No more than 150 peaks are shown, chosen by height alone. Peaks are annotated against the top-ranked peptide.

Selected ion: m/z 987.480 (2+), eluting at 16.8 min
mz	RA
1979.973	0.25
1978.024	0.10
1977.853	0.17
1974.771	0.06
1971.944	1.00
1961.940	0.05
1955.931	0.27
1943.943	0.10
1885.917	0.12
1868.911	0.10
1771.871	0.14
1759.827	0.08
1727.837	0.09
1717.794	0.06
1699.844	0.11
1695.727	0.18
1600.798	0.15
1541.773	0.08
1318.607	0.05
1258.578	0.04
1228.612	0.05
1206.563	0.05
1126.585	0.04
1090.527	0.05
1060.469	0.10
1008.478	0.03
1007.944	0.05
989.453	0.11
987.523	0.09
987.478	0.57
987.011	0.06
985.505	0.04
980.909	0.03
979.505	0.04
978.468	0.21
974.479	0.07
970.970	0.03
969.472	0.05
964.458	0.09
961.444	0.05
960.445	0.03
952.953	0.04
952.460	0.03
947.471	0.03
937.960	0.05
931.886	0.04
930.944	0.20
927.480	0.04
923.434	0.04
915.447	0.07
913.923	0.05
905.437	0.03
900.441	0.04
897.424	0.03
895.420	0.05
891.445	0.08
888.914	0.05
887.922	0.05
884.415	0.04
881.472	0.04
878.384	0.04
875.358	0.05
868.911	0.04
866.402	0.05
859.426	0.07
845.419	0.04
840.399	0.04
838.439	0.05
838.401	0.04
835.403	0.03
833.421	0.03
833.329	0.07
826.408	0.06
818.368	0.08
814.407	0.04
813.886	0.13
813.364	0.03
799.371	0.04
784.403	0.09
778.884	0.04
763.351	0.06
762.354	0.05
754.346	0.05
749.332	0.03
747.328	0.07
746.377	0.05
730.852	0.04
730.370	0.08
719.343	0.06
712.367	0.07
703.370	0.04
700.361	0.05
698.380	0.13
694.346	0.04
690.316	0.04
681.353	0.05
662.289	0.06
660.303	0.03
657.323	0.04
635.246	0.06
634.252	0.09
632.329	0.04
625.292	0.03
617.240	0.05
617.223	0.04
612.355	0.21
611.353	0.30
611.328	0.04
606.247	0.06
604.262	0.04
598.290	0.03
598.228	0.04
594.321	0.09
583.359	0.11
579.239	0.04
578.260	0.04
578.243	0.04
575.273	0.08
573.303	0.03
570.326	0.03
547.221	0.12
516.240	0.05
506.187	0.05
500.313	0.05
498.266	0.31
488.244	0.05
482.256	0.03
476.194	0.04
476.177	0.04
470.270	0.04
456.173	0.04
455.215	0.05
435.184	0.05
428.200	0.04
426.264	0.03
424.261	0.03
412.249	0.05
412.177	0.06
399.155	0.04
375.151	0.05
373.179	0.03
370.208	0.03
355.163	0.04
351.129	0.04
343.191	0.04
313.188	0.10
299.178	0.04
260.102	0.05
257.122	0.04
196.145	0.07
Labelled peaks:
b3+	313.188
a5+	470.270
b5+	498.266
a6+	583.359
b6-NH3+	594.321
b6+	611.353
b6+ isotope	612.355
b7-NH3+	681.353
b7+	698.380
y7+	747.328
b9-H2O+	838.439
p-H2O++	978.468
p++	987.478
b12+	1126.585
y13-H2O+	1258.578
b18+	1771.871
b19+	1868.911
y19-NH3+	1885.917
Assignment: AQLNAISGTGNVTVQMADPS (good, 85%)
Monoisotopic mass: 1972.9524 Da
Intensity explained: 24%
Organism: Akkermansia muciniphila

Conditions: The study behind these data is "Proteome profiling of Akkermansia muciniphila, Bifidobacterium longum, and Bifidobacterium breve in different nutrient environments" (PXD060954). The analysed material came from Akkermansia muciniphila ATCC BAA-835. Proteins were proteolysed with trypsin. Acquisition instrument: timsTOF Pro.